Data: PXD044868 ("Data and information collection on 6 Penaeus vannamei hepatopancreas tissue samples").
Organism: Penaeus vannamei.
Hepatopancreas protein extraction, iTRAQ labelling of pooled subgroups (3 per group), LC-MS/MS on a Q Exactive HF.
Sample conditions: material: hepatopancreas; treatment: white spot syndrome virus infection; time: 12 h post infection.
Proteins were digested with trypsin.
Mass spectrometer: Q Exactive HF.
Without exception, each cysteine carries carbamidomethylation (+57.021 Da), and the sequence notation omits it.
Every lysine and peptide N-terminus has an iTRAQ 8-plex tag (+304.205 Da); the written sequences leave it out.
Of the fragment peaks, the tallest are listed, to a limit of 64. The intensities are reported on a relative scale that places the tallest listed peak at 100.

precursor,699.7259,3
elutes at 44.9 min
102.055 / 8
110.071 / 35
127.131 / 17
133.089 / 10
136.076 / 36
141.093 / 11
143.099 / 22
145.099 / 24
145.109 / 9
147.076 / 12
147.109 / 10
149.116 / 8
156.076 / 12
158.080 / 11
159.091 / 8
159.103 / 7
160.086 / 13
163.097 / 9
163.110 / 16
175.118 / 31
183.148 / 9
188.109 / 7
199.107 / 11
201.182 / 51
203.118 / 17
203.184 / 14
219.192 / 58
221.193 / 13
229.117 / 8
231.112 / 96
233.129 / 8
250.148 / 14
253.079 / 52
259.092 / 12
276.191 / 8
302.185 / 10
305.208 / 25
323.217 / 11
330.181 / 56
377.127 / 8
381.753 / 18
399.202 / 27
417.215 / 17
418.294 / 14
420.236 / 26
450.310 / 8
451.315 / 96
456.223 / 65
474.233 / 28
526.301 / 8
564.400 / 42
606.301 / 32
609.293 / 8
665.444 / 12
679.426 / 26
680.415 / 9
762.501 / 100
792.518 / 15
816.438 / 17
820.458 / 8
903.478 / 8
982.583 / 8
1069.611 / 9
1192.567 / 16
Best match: N(+0.98)GEPLSSSDIIDLK [confident]
PTMs: deamidation on N1; Molecular formula: C77[13C]14H153N21[15N]2O32; Calculated mass: 2096.1462 Da; Mass error: +4.6 ppm; Explained intensity: 20%; Protein's organism: Penaeus vannamei; Measured neutral mass: 2096.156 Da; Stretches of unproven order: G2-E3, P4-L5, S7-D9
Peak assignments: {"Imm-E": 102.055, "b1": 420.236, "y1": 451.315, "y2": 564.400, "b3": 606.301, "y3": 679.426, "y4": 792.518, "b5": 816.438, "b6": 903.478, "b9": 1192.567}